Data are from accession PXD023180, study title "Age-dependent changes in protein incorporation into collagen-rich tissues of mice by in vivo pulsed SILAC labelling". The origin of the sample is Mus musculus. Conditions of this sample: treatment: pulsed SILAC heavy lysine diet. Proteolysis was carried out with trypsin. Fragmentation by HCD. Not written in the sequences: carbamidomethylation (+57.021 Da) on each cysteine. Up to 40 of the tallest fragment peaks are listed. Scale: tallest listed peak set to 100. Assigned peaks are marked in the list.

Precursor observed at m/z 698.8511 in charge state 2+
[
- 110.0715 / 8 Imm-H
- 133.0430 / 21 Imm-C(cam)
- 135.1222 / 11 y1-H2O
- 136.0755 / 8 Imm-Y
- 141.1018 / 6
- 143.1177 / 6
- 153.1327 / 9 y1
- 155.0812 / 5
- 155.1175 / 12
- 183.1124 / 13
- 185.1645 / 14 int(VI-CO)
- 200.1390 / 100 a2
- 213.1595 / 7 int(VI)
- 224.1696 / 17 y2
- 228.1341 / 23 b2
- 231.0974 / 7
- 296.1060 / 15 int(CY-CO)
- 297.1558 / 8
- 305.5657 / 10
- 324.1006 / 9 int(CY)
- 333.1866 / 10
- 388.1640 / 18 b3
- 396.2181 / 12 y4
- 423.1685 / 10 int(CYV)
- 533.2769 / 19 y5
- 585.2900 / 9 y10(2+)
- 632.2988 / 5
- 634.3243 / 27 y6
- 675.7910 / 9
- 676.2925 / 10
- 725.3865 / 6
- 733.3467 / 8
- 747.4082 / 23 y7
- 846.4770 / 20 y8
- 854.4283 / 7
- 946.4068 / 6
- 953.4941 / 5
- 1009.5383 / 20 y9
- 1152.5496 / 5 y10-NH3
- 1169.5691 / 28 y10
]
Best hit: NICYVITHGDAK[+6.0201] (confident)
Modifications: a heavy SILAC label on K12
Formula: C54[13C]6H95N17O19S
Monoisotopic mass: 1395.6912 Da
Error: -2.6 ppm
Matched intensity: 77%
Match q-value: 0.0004
Neutral mass: 1395.688 Da
Residues whose order the peaks leave open: N1-I2, G9-D10